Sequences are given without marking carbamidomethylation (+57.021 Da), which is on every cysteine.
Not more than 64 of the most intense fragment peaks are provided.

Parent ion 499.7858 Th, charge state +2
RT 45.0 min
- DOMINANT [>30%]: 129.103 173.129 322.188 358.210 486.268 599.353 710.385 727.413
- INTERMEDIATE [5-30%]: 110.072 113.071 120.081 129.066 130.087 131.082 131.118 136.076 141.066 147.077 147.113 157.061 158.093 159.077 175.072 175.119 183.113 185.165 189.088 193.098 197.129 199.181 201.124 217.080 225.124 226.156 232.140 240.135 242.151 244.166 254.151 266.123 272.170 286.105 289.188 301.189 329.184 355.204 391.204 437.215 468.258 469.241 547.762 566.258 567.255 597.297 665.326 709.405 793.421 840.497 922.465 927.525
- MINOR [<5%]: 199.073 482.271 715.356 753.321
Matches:
* ASLQLQGGPK [0.99]
Modifications: none
Formula: C43H75N13O14
Calculated monoisotopic mass: 997.5556 Da
Precursor mass error: +1.4 ppm
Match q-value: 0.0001
Taxon: Bombyx mori
Explained peaks:
m/z 129.103: y1-18
m/z 130.087: y1-17
m/z 131.082: a2
m/z 141.066: b2-18
m/z 147.113: y1
m/z 159.077: b2
m/z 173.129: SL-28 internal
m/z 183.113: SL-18 internal
m/z 201.124: SL internal
m/z 226.156: y2-18
m/z 242.151: LQ internal
m/z 244.166: y2
m/z 254.151: b3-18
m/z 301.189: y3
m/z 329.184: SLQ internal
m/z 358.210: y4
m/z 469.241: y5-17
m/z 486.268: y5
m/z 599.353: y6
m/z 710.385: y7-17
m/z 727.413: y7
m/z 840.497: y8
m/z 927.525: y9

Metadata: Sample: Bombyx mori. The sample was digested using trypsin. How were the spectra acquired? On Orbitrap Exploris 480, using HCD.